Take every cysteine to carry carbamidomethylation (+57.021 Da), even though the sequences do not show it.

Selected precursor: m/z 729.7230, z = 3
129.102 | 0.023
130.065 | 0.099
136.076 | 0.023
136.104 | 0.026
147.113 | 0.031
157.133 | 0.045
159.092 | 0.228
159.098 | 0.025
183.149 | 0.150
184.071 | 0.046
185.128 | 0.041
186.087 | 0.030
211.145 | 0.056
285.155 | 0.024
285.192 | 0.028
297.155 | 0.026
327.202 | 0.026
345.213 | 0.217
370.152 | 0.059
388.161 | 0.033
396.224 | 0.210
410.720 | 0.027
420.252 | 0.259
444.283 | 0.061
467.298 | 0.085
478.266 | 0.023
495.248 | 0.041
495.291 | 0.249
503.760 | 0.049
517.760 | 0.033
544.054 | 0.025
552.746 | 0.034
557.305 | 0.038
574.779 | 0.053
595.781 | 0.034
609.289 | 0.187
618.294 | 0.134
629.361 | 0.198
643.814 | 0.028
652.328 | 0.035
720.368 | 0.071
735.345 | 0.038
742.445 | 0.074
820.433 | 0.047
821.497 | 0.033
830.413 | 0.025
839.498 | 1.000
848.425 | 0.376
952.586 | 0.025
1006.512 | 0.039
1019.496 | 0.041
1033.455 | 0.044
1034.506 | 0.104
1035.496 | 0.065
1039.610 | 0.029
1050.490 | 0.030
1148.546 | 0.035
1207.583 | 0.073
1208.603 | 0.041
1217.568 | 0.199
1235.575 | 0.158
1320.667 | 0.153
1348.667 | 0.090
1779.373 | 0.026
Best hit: LASREYQWNSIPIGQVPTK - confident, 99%
Mods: none
Molecular formula: C99H155N27O29
Monoisotopic mass: 2186.1484 Da
Share of listed intensity explained: 84%
Cleavages seen: 13 of 18
Source protein: Uncharacterized protein LOC113503378 (LOC113503378, A0A7E5WK63)
Position in protein: 503-521
Residues whose order the peaks leave open: L1-A2, S3-E5, G14-Q15, P17-T18
Marked peaks:
147.113: y1 +K
345.213: y3 +PT
444.283: y4 +V
629.361: y6 +GQ
742.445: y7 +I
839.498: y8 +P
420.252: y8^2
952.586: y9 +I
1039.610: y10 +S
185.128: b2 +LA
557.305: b5 +SRE
720.368: b6 +Y
848.425: b7 +Q
1034.506: b8 +W
517.760: b8^2
1148.546: b9 +N
574.779: b9^2
1235.575: b10 +S
618.294: b10^2
1348.667: b11 +I
129.102: y1-H2O
327.202: y3-H2O
830.413: b7-H2O
1217.568: b10-H2O
609.289: b10-H2O^2
157.133: a2
820.433: a7
1006.512: a8
1207.583: a10
1320.667: a11
183.149: internal IP-CO
186.087: internal GQ
211.145: internal IP
285.155: internal GQV
370.152: internal WNS-H2O
388.161: internal WNS
396.224: internal PIGQ
495.291: internal PIGQV
136.076: imm(Y)
159.092: imm(W)

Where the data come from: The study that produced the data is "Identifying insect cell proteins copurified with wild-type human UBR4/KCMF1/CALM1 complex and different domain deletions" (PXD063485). The sample analysed here came from Trichoplusia ni. Conditions of this sample: strain: High Five cells; material: purified recombinant human UBR4/KCMF1/CALM1 complex with copurified insect proteins; extract: HisTrap affinity and size-exclusion purification. Digest: trypsin. Which instrument and fragmentation? Orbitrap Exploris 480 and HCD.